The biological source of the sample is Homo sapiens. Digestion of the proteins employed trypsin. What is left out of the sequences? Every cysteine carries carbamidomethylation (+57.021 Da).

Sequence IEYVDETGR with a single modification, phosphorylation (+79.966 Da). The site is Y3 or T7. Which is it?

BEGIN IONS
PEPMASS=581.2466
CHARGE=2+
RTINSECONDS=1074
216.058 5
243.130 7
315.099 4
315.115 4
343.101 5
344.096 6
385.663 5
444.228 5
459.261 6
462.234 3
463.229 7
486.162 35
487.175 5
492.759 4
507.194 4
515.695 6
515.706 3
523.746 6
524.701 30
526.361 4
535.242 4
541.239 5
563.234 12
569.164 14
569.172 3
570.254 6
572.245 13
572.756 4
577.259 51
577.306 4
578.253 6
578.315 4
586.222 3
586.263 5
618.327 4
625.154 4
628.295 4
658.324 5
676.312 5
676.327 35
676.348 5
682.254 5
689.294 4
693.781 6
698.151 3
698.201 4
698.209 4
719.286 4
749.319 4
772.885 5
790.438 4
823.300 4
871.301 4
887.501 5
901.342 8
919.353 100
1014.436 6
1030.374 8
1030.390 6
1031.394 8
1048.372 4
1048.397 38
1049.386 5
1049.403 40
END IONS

Evidence: b3 at 486.162, y5 at 577.259 and y6 at 676.327. Fits Y3. Does not fit T7. The modification is located at Y3, i.e. IEY[+79.9663]VDETGR.

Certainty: firm
Ions assigned:
919.353 → y7
577.259 → y5
1049.403 → y8 13C
1048.397 → y8
676.327 → y6
486.162 → b3
524.701 → y8^2+
572.245 → precursor-H2O^2+
901.342 → y7-H2O
243.130 → b2
1030.390 → y8-H2O
515.695 → y8-H2O^2+
682.254 → b5-H2O
444.228 → y4-H2O
658.324 → y6-H2O
462.234 → y4